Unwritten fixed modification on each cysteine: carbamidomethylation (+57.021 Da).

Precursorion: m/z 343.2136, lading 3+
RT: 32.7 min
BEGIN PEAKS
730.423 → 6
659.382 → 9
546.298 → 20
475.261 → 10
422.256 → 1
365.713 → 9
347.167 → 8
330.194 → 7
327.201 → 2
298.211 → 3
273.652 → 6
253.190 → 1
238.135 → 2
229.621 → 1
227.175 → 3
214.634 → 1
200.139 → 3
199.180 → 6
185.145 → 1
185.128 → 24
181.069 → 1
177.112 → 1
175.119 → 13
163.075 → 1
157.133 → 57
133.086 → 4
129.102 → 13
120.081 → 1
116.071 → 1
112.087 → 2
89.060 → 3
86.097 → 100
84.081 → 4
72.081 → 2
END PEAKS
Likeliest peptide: ALLALAKGDR
ID confidence: secure, 99%
Next best: -
Elemental formula: C45H82N14O13 | Theoretical neutral mass: 1026.6186 Da | Matched intensity: 90% | Neutral mass: 1026.619 Da | Order not fixed by the main ion series: A1-L2, G8-D9
Peak annotations: y1 +R = 175.119, y3 +GD = 347.167, y4 +K = 475.261, y4²⁺ = 238.135, y5 +A = 546.298, y5²⁺ = 273.652, y6 +L = 659.382, y6²⁺ = 330.194, y7 +A = 730.423, y7²⁺ = 365.713, y8²⁺ +L = 422.256, b2 +AL = 185.128, b3 +L = 298.211, y4-NH3²⁺ = 229.621, a2 = 157.133, int LL-CO = 199.180, int AK = 200.139, int LL = 227.175, imm(K-NH3) = 84.081, imm(L/I) = 86.097, imm(R-NH3) = 112.087

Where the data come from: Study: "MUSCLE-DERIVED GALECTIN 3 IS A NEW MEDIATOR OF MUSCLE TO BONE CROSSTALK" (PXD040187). The sample was taken from Mus musculus. Digested with trypsin. Mass spectrometer used: Q Exactive.